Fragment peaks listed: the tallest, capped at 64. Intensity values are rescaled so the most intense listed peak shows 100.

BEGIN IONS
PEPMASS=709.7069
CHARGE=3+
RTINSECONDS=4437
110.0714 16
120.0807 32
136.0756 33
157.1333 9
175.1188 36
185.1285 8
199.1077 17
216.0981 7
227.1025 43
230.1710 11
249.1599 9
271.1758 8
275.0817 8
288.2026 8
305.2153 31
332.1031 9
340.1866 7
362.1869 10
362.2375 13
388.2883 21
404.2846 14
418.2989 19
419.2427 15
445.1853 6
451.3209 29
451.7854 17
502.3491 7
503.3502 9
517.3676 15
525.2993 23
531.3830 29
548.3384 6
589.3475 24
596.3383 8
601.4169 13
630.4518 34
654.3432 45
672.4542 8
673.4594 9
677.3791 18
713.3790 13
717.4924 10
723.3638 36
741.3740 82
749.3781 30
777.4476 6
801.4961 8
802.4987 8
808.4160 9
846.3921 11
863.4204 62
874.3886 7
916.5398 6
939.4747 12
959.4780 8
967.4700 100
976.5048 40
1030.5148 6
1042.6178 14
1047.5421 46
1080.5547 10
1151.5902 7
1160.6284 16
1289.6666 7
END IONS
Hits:
1. [+304.2071]-GYESPEIALNC[+57.0215]GIMLR (very likely)
PTMs: a TMTpro tag on the N-terminus and carbamidomethylation on C11 | Molecular formula: C86[13C]7H152N22[15N]2O28S2 | Theoretical neutral mass: 2126.0825 Da | Matched intensity: 67% | Bonds covered: 14 of 15 | Source protein: Calcium-binding protein 39 (CAB39, Q9Y376) | Location: 133-148 | Taxon: Homo sapiens | Neutral mass: 2126.099 Da | Residues whose order the peaks leave open: G12-I13
Peaks accounted for: 136.0756 Y immonium; 157.1333 internal-IA-CO; 175.1188 y1; 185.1285 internal-IA; 199.1077 internal-PE-CO; 227.1025 internal-PE; 271.1758 y2-NH3; 275.0817 internal-NC[+57.0215]; 288.2026 y2; 305.2153 intact tag; 332.1031 internal-NC[+57.0215]G; 340.1866 internal-PEI; 362.2375 b1; 419.2427 y3; 445.1853 internal-LNC[+57.0215]G; 525.2993 b2; 589.3475 y5; 654.3432 b3; 713.3790 a4; 723.3638 b4-H2O; 741.3740 b4; 749.3781 y6; 846.3921 y7-NH3; 863.4204 y7; 939.4747 a6; 959.4780 y8-NH3; 967.4700 b6; 976.5048 y8; 1030.5148 y9-NH3; 1047.5421 y9; 1080.5547 b7; 1151.5902 b8; 1160.6284 y10; 1289.6666 y11

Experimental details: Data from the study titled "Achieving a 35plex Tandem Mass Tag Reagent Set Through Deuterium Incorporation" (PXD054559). This sample is of Homo sapiens origin. Sample details: material: cells. Proteolysis: trypsin. The method of fragmentation was HCD.